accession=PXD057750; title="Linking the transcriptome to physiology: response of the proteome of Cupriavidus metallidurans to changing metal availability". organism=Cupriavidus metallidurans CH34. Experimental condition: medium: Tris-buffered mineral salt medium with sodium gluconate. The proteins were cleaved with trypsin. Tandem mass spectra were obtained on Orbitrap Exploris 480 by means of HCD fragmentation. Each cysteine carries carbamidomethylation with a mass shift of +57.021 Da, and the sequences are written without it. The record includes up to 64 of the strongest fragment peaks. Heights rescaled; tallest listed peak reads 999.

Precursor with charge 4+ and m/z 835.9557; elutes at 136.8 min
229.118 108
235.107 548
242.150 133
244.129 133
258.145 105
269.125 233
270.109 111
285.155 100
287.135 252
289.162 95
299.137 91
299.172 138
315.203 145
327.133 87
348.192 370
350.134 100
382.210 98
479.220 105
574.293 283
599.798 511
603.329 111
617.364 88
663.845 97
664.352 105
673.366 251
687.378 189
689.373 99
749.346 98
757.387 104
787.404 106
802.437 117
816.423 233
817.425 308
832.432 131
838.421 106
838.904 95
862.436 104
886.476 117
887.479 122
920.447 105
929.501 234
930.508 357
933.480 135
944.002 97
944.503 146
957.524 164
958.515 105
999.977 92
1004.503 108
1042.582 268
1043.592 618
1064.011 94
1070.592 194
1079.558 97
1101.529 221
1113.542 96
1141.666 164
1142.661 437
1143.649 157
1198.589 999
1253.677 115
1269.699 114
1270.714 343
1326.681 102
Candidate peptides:
1) LSYDPIKDFKPIAN(deam)VANVANVIAVNPNFPAK, 0.80
Peak assignments: 315.203 is y3; 673.366 is y6; 787.404 is y7; 886.476 is y8; 957.524 is y9; 1070.592 is y10; 479.220 is b4; 1079.558 is b9; 802.437 is b14^2+; 887.479 is b16^2+; 944.503 is b17^2+; 1253.677 is y24-18^2+